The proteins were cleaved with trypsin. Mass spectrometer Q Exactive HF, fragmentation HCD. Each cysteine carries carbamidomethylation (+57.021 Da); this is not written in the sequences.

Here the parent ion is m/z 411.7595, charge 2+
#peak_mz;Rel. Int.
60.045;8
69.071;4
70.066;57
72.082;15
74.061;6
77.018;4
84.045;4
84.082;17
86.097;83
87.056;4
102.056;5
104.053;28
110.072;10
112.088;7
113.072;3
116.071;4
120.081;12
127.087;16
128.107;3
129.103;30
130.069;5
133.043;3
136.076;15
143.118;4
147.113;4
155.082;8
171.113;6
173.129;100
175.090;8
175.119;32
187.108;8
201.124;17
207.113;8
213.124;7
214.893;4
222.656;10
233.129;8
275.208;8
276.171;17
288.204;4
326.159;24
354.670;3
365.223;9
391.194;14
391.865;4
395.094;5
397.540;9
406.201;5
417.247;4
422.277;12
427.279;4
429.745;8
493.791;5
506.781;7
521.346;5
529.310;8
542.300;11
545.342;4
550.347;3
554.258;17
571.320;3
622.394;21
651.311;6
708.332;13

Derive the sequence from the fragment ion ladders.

Charge 2+ and m/z 411.7595 put the neutral mass of the precursor at 821.504 Da.

From a start of water plus a proton (19.018), the y ions read from the C-terminal end:
y1 147.113: +128.095 = K
y2 275.208: +128.095 = K
y3 422.277: +147.069 = F
y4 521.346: +99.069 = V
y5 622.394: +101.048 = T
From the last y ion to the whole peptide (MH+): 200.12 = possibly L/I + S, or T + V

From these steps alone: <200.12>TVFKK.

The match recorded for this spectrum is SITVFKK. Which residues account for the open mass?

200.12 = SI (calculated 200.116)
The peptide's calculated mass is 821.501 Da.

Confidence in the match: highly likely
Fragment ions:
y1 147.113
y2 275.208
y3 422.277
y4 521.346
y5 622.394
b2 201.124
y1-H2O 129.103
a1 60.045
a2 173.129
V immonium 72.082
T immonium 74.061
K-NH3 immonium 84.082
L/I immonium 86.097
F immonium 120.081